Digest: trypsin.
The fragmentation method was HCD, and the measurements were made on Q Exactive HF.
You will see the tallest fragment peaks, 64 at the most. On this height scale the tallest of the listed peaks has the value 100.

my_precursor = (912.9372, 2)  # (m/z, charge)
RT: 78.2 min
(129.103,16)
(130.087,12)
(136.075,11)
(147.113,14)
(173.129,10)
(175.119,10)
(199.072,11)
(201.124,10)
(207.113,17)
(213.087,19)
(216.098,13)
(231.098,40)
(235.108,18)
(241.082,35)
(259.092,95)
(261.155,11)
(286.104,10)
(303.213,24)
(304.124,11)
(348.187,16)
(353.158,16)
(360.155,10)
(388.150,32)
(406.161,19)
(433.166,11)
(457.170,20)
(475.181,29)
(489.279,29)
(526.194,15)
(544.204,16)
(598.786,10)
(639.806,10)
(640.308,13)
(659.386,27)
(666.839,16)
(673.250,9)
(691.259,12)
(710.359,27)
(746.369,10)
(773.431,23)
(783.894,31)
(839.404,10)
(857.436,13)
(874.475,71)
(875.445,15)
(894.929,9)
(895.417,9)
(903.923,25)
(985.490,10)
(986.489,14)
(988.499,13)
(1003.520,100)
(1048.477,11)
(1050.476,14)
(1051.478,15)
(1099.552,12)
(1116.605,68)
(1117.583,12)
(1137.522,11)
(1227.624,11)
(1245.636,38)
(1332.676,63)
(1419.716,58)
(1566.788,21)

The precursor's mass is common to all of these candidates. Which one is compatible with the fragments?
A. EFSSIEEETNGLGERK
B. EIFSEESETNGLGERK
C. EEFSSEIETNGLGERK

C

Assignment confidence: high, 99%
Assigned peaks: {"y1-H2O": 129.103, "y1-NH3": 130.087, "y1": 147.113, "FS-CO internal": 207.113, "TN internal": 216.098, "a2": 231.098, "FS internal": 235.108, "b2-H2O": 241.082, "b2": 259.092, "y2": 303.213, "b3-H2O": 388.150, "b3": 406.161, "b4-H2O": 475.181, "y4": 489.279, "y6": 659.386, "y12^2": 666.839, "b6-H2O": 691.259, "y13^2": 710.359, "y7": 773.431, "y14^2": 783.894, "y15-H2O^2": 839.404, "y8": 874.475, "precursor-H2O^2": 903.923, "y9-NH3": 986.489, "y9": 1003.520, "y10": 1116.605, "y11-H2O": 1227.624, "y11": 1245.636, "y12": 1332.676, "y13": 1419.716, "y14": 1566.788}